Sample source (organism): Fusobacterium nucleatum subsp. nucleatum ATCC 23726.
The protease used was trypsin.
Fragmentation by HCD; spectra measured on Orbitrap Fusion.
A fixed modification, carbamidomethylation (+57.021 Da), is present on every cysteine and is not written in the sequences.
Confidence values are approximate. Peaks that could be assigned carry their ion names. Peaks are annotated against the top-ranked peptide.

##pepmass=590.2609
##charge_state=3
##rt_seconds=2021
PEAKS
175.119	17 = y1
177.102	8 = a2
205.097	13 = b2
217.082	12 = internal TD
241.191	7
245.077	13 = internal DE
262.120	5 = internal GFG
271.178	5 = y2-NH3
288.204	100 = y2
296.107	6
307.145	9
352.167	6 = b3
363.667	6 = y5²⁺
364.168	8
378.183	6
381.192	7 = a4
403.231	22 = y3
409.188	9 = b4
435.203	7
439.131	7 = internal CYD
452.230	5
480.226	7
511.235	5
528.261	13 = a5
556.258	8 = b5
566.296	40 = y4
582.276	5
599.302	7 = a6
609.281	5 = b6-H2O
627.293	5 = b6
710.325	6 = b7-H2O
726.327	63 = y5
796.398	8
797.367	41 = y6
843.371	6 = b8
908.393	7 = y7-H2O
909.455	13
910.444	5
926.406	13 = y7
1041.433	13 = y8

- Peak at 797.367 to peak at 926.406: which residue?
  Here the gap is 129.039, a match for glutamate (E) with its residue mass of 129.043.

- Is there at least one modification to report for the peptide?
  None.

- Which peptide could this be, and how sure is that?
  FGFGFATDEACYDIR (99%)

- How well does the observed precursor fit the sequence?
  Theoretical m/z = 590.2594, thus error = +2.6 ppm.

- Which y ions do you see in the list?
  y1, y2, y3, y4, y5, y6, y7 and y8.

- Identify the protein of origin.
  N-acetyl sugar amidotransferase (HMPREF0397_1941, D5RFF6), residues 291 to 305.

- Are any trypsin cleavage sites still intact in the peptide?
  Zero missed sites.